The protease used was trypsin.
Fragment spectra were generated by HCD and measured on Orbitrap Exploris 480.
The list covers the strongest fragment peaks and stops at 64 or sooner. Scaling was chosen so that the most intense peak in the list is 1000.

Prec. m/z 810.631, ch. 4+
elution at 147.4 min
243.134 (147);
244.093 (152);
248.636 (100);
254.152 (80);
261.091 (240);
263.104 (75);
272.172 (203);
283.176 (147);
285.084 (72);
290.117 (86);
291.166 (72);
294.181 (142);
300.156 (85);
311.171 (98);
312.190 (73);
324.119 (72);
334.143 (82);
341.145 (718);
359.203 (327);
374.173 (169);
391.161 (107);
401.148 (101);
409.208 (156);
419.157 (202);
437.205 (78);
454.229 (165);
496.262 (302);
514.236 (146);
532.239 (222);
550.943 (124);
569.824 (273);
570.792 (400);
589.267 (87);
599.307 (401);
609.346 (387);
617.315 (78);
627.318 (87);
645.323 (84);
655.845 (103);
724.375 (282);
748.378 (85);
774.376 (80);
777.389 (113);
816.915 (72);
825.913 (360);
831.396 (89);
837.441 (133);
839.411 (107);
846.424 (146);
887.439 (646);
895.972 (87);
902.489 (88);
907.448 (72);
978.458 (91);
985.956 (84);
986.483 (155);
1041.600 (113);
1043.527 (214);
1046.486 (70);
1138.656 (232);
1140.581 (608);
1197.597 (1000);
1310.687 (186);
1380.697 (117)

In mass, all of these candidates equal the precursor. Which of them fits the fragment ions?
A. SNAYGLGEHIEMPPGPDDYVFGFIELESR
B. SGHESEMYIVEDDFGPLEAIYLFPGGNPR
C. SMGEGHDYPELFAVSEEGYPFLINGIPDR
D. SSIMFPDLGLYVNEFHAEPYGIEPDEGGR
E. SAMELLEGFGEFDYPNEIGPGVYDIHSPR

SAMELLEGFGEFDYPNEIGPGVYDIHSPR, option E. Series b and y, matched ions: 0 for A, 1 for B, 0 for C, 0 for D and 25 for E.

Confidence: confident
Ion assignments:
* 243.134 = int EL
* 244.093 = int NE
* 248.636 = y4(2+)
* 254.152 = int PGV
* 261.091 = int ME
* 263.104 = int FD
* 272.172 = y2
* 290.117 = b3
* 300.156 = int LEG
* 311.171 = int GPGV
* 341.145 = int PNE
* 359.203 = y3
* 374.173 = int MEL
* 391.161 = a4
* 401.148 = b4-H2O
* 419.157 = b4
* 454.229 = int PNEI
* 496.262 = y4
* 514.236 = b5-H2O
* 532.239 = b5
* 550.943 = y15(3+)
* 570.792 = y10(2+)
* 599.307 = y11(2+)
* 609.346 = y5
* 627.318 = b6-H2O
* 645.323 = b6
* 655.845 = y12(2+)
* 724.375 = y6
* 774.376 = b7
* 777.389 = y14(2+)
* 816.915 = y15-H2O(2+)
* 825.913 = y15(2+)
* 831.396 = b8
* 887.439 = y7
* 907.448 = y16(2+)
* 978.458 = b9
* 1043.527 = y9
* 1140.581 = y10
* 1197.597 = y11
* 1310.687 = y12